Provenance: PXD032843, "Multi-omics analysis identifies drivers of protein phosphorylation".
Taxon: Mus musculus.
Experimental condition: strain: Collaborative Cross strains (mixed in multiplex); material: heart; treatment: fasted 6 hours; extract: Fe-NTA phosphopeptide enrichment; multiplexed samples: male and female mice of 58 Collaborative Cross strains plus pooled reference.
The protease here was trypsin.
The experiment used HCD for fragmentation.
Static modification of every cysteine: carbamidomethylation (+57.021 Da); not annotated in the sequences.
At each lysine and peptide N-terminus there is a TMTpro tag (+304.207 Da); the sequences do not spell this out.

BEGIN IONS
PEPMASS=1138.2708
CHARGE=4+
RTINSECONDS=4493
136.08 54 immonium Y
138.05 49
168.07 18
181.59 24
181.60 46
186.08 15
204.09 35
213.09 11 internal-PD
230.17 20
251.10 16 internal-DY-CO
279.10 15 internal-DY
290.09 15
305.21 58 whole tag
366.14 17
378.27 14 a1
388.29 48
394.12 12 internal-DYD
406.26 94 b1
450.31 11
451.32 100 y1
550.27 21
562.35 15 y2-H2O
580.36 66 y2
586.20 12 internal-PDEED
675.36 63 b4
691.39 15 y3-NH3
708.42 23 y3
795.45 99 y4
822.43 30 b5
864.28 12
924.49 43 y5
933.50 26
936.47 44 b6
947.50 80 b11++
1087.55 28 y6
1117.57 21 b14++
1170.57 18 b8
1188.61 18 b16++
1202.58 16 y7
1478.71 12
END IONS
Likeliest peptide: TPGDFNYAYQKPENAAGS(+79.97)PDEEDYDYESQEK (confidence 95%)
PTMs: phosphorylation on S18 | Elemental formula: C178[13C]21H289N40[15N]6O73P | Calculated mass: 4549.0580 Da | Mass error: -0.9 ppm | Explained intensity: 72% | Cleavages seen: 15 of 30 | Taxon: Mus musculus | Neutral mass: 4549.054 Da | Order not fixed by the main ion series: P2-D4, Y7-A8, Y9-K11, P12-N14, G17-Y24